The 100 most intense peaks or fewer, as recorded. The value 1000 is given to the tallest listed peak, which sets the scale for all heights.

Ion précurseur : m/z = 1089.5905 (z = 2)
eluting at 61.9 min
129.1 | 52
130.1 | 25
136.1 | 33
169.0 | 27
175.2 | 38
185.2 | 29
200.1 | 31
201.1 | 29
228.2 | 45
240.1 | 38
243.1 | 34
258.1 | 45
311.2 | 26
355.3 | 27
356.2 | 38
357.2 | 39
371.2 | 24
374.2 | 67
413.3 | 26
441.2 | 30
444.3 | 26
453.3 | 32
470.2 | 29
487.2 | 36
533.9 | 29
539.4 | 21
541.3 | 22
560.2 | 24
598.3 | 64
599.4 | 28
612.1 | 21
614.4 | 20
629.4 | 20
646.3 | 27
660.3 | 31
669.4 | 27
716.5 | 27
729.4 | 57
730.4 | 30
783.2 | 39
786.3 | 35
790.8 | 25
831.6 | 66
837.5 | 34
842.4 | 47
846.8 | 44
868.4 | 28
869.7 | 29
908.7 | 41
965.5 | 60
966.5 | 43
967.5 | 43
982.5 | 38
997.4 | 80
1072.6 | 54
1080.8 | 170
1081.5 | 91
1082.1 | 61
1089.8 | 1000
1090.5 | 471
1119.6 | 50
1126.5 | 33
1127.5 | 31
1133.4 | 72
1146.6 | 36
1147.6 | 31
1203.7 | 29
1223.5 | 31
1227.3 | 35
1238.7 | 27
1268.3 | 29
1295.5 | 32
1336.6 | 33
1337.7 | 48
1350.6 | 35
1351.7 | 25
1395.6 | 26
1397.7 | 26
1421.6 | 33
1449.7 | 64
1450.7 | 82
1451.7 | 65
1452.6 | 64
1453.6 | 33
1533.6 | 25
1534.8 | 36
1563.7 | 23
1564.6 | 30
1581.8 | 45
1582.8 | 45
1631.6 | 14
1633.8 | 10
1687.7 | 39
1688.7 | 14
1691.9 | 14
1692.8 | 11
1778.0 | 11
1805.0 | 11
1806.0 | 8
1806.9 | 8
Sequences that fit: {"QELANARYNYLINQLNIK": "99%"}
Modified residues: none
Elemental formula: C97H156N28O29
Theoretical neutral mass: 2177.1593 Da
Precursor error: +3.3 ppm
Share of listed intensity explained: 23%
Bond coverage: 9 of 17
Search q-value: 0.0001
Neutral mass: 2177.166 Da
Order not shown by the fragments: Q1-E2, A4-R7, Y8-Y10, N16-K18
Interpreted peaks:
y3	374.2
y4	487.2
y6	729.4
y7	842.4
y11	1395.6
b2	258.1
b3	371.2
b7	783.2
b10	1223.5
b11	1336.6
b12	1449.7
b13	1563.7
b14	1691.9
b15	1805.0
y1-18	129.1
y2-17	243.1
y3-18	356.2
y3-17	357.2
y5-17	598.3
y12-17	1534.8
b2-18	240.1
precursor-18^2+	1080.8
precursor-17^2+	1081.5
immonium Y	136.1
y5-17 isotope	599.4
y6 isotope	730.4
b14 isotope	1692.8
b15 isotope	1806.0

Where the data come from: The digesting enzyme was trypsin. Spectra from Orbitrap Fusion, fragmentation method HCD. Fragments were measured at unit resolution, so match them within 0.5 m/z.